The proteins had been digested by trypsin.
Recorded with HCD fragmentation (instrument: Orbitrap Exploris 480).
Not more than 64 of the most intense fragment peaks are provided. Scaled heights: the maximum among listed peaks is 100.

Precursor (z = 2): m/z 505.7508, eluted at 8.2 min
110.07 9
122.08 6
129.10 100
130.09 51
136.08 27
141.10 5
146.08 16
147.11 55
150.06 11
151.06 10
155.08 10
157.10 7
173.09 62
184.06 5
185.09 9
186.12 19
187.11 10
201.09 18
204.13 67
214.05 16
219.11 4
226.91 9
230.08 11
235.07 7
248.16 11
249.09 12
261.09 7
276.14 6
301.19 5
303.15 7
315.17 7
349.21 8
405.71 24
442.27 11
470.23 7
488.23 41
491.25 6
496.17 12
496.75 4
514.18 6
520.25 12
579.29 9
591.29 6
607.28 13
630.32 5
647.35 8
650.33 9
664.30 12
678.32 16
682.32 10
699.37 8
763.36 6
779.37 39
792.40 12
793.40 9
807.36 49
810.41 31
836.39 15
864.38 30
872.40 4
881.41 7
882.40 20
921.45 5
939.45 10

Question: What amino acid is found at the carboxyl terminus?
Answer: Lysine (K)

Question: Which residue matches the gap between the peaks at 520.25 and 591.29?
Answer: The difference is 71.04, which corresponds to alanine (A), residue mass 71.04.

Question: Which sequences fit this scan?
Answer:
1) AEYRASEGK | 0.99

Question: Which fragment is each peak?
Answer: y1-H2O at 129.10 | y2 at 204.13 | a2 at 173.09 | y1 at 147.11 | y1-NH3 at 130.09 | b7 at 807.36 | a7 at 779.37 | y7 at 810.41 | b8 at 864.38 | imm. Y at 136.08 | y7++ at 405.71 | y2-H2O at 186.12 | b2 at 201.09 | b6 at 678.32 | a8 at 836.39 | b4 at 520.25 | y7-H2O at 792.40 | y2-NH3 at 187.11 | y8 at 939.45 | a6 at 650.33 | y6 at 647.35 | y8++ at 470.23 | y3-H2O at 315.17 | b5 at 591.29 | y5 at 491.25 | y8-H2O at 921.45 | y6-NH3 at 630.32 | precursor-H2O++ at 496.75